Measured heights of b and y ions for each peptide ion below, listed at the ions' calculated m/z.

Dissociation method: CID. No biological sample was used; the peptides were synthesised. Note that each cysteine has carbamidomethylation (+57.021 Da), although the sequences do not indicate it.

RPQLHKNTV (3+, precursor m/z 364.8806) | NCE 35
110.071 / 0.057 [immonium H]
118.086 / 0.146 [y1]
191.614 / 0.062 [b3++]
219.134 / 0.116 [y2]
231.140 / 0.005 [y4++]
248.156 / 0.021 [b4++]
254.161 / 0.616 [b2]
299.669 / 0.399 [y5++]
316.685 / 0.705 [b5++]
333.177 / 0.055 [y3]
356.211 / 0.110 [y6++]
380.732 / 0.409 [b6++]
382.220 / 0.472 [b3]
420.240 / 0.088 [y7++]
437.754 / 0.648 [b7++]
461.272 / 0.406 [y4]
468.767 / 0.136 [y8++]
488.278 / 1.000 [b8++]
495.304 / 0.394 [b4]
598.331 / 0.322 [y5]
632.363 / 0.150 [b5]
711.415 / 0.023 [y6]
760.458 / 0.040 [b6]
936.526 / 0.001 [y8]

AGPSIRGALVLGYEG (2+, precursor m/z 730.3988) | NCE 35
205.082 / 0.003 [y2]
226.119 / 0.002 [b3]
313.151 / 0.008 [b4]
320.182 / 0.010 [b7++]
368.145 / 0.079 [y3]
412.243 / 0.009 [b9++]
425.167 / 0.125 [y4]
426.235 / 0.043 [b5]
461.777 / 0.034 [b10++]
518.319 / 0.060 [b11++]
538.251 / 0.510 [y5]
546.830 / 0.150 [b12++]
574.327 / 0.006 [y11++]
582.336 / 0.097 [b6]
628.362 / 0.319 [b13++]
637.319 / 0.208 [y6]
639.357 / 0.043 [b7]
666.370 / 0.219 [y13++]
692.883 / 1.000 [b14++]
694.880 / 0.051 [y14++]
710.394 / 0.097 [b8]
750.403 / 0.052 [y7]
821.440 / 0.011 [y8]
823.478 / 0.272 [b9]
878.462 / 0.041 [y9]
922.547 / 0.941 [b10]
1034.563 / 0.076 [y10]
1035.631 / 0.855 [b11]
1092.652 / 0.243 [b12]
1147.647 / 0.011 [y11]
1234.679 / 0.005 [y12]
1255.716 / 0.148 [b13]
1331.732 / 0.002 [y13]

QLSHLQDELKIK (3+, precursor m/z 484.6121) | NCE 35
130.602 / 0.002 [y2++]
147.113 / 0.073 [y1]
242.150 / 0.172 [b2]
251.192 / 0.183 [y4++]
260.197 / 0.108 [y2]
290.166 / 0.040 [b5++]
315.713 / 0.278 [y5++]
329.182 / 0.019 [b3]
354.195 / 0.046 [b6++]
373.226 / 0.106 [y6++]
388.292 / 0.176 [y3]
411.709 / 0.072 [b7++]
437.256 / 0.196 [y7++]
466.241 / 0.401 [b4]
476.230 / 0.122 [b8++]
493.798 / 0.525 [y8++]
501.376 / 0.349 [y4]
532.772 / 0.032 [b9++]
562.327 / 0.432 [y9++]
579.325 / 0.190 [b5]
596.820 / 0.071 [b10++]
605.843 / 1.000 [y10++]
630.419 / 0.227 [y5]
653.362 / 0.647 [b11++]
662.385 / 0.233 [y11++]
707.383 / 0.017 [b6]
745.445 / 0.500 [y6]
822.410 / 0.043 [b7]
873.504 / 0.104 [y7]
951.453 / 0.006 [b8]
986.588 / 0.016 [y8]
1064.537 / 0.013 [b9]

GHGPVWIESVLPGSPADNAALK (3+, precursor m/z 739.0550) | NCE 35
260.197 / 0.007 [y2]
316.174 / 0.004 [y6++]
331.234 / 0.008 [y3]
351.693 / 0.003 [y7++]
374.200 / 0.003 [b7++]
400.219 / 0.035 [y8++]
402.271 / 0.012 [y4]
438.722 / 0.007 [b8++]
443.735 / 0.021 [y9++]
448.230 / 0.013 [b5]
472.246 / 0.004 [y10++]
482.238 / 0.021 [b9++]
516.314 / 0.028 [y5]
520.772 / 0.643 [y11++]
531.772 / 0.175 [b10++]
577.314 / 0.198 [y12++]
588.314 / 1.000 [b11++]
631.341 / 0.014 [y6]
634.310 / 0.022 [b6]
636.840 / 0.073 [b12++]
665.351 / 0.098 [b13++]
702.378 / 0.031 [y7]
708.867 / 0.291 [b14++]
747.394 / 0.023 [b7]
757.394 / 0.022 [b15++]
791.428 / 0.023 [y16++]
799.431 / 0.236 [y8]
850.426 / 0.008 [b17++]
876.436 / 0.031 [b8]
884.467 / 0.020 [y17++]
886.463 / 0.062 [y9]
907.447 / 0.016 [b18++]
942.966 / 0.022 [b19++]
943.484 / 0.075 [y10]
963.468 / 0.027 [b9]
978.484 / 0.019 [b20++]
982.528 / 0.003 [y19++]
1011.039 / 0.011 [y20++]
1035.026 / 0.066 [b21++]
1040.537 / 0.973 [y11]
1062.537 / 0.149 [b10]
1079.568 / 0.002 [y21++]
1153.621 / 0.095 [y12]
1175.621 / 0.302 [b11]
1252.690 / 0.005 [y13]
1272.674 / 0.001 [b12]
1329.695 / 0.007 [b13]
1339.722 / 0.001 [y14]
1416.727 / 0.005 [b14]

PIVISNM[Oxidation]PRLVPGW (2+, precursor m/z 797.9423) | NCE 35
262.119 / 0.031 [y2]
310.213 / 0.043 [b3]
359.171 / 0.389 [y3]
423.297 / 0.025 [b4]
458.240 / 0.013 [y4]
486.260 / 0.001 [y8++]
510.329 / 0.015 [b5]
512.784 / 0.006 [b9++]
543.282 / 0.001 [y9++]
569.326 / 0.025 [b10++]
571.324 / 0.001 [y5]
586.798 / 0.006 [y10++]
618.860 / 0.074 [b11++]
624.372 / 0.008 [b6]
643.340 / 0.002 [y11++]
667.387 / 0.037 [b12++]
692.874 / 0.018 [y12++]
695.897 / 0.068 [b13++]
727.425 / 0.007 [y6]
749.416 / 0.001 [y13++]
771.407 / 0.042 [b7]
824.478 / 0.140 [y7]
868.460 / 0.001 [b8]
971.513 / 0.037 [y8]
1024.561 / 0.009 [b9]
1085.556 / 0.059 [y9]
1137.645 / 0.025 [b10]
1172.588 / 0.186 [y10]
1236.713 / 1.000 [b11]
1285.672 / 0.080 [y11]
1384.741 / 0.050 [y12]
1390.787 / 0.002 [b13]
1497.825 / 0.001 [y13]

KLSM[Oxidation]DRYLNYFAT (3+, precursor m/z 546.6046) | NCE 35
165.113 / 0.001 [b3++]
191.103 / 0.014 [y2]
238.631 / 0.001 [b4++]
242.186 / 0.004 [b2]
296.144 / 0.001 [b5++]
329.218 / 0.001 [b3]
338.171 / 0.005 [y3]
374.195 / 0.004 [b6++]
455.726 / 0.005 [b7++]
476.254 / 0.002 [b4]
501.234 / 0.012 [y4]
512.268 / 0.015 [b8++]
569.290 / 0.037 [b9++]
591.281 / 0.011 [b5]
615.277 / 0.002 [y5]
650.821 / 0.113 [b10++]
655.298 / 0.002 [y10++]
698.814 / 0.002 [y11++]
724.356 / 0.596 [b11++]
728.361 / 0.004 [y6]
747.382 / 0.031 [b6]
755.356 / 0.004 [y12++]
759.874 / 1.000 [b12++]
891.425 / 0.001 [y7]
910.445 / 0.001 [b7]
1023.529 / 0.001 [b8]
1137.572 / 0.001 [b9]
1300.635 / 0.001 [b10]

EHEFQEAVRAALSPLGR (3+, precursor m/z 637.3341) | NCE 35
198.579 / 0.001 [b3++]
232.140 / 0.005 [y2]
265.158 / 0.003 [y5++]
267.109 / 0.050 [b2]
272.114 / 0.007 [b4++]
336.143 / 0.005 [b5++]
345.224 / 0.013 [y3]
357.219 / 0.010 [y7++]
392.737 / 0.003 [y8++]
396.151 / 0.036 [b3]
442.277 / 0.168 [y4]
470.788 / 0.195 [y9++]
485.717 / 0.012 [b8++]
520.322 / 0.083 [y10++]
529.309 / 0.247 [y5]
543.220 / 0.019 [b4]
555.841 / 0.242 [y11++]
599.286 / 0.078 [b10++]
620.362 / 0.311 [y12++]
642.393 / 0.213 [y6]
671.278 / 0.014 [b5]
684.391 / 0.358 [y13++]
691.347 / 0.044 [b12++]
713.430 / 0.070 [y7]
757.926 / 0.662 [y14++]
783.389 / 0.050 [b14++]
784.468 / 0.088 [y8]
800.321 / 0.039 [b6]
822.447 / 1.000 [y15++]
871.358 / 0.014 [b7]
890.976 / 0.014 [y16++]
970.427 / 0.010 [b8]
1039.637 / 0.002 [y10]
1110.674 / 0.003 [y11]
1126.528 / 0.006 [b9]
1197.565 / 0.001 [b10]
1268.602 / 0.001 [b11]
1468.718 / 0.001 [b13]

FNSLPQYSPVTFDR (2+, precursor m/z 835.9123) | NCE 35
262.119 / 0.088 [b2]
290.146 / 0.002 [y2]
349.151 / 0.049 [b3]
411.211 / 0.012 [y7++]
437.214 / 0.019 [y3]
462.235 / 0.061 [b4]
538.262 / 0.046 [y4]
559.287 / 0.010 [b5]
605.299 / 0.215 [y10++]
637.330 / 0.011 [y5]
661.841 / 0.047 [y11++]
687.346 / 0.019 [b6]
705.357 / 0.053 [y12++]
734.383 / 0.137 [y6]
762.378 / 0.017 [y13++]
821.415 / 0.138 [y7]
850.409 / 0.023 [b7]
937.441 / 0.045 [b8]
984.479 / 0.080 [y8]
1112.537 / 0.023 [y9]
1133.563 / 0.032 [b10]
1209.590 / 1.000 [y10]
1234.610 / 0.015 [b11]
1322.674 / 0.019 [y11]
1409.706 / 0.119 [y12]
1496.706 / 0.028 [b13]
1523.749 / 0.020 [y13]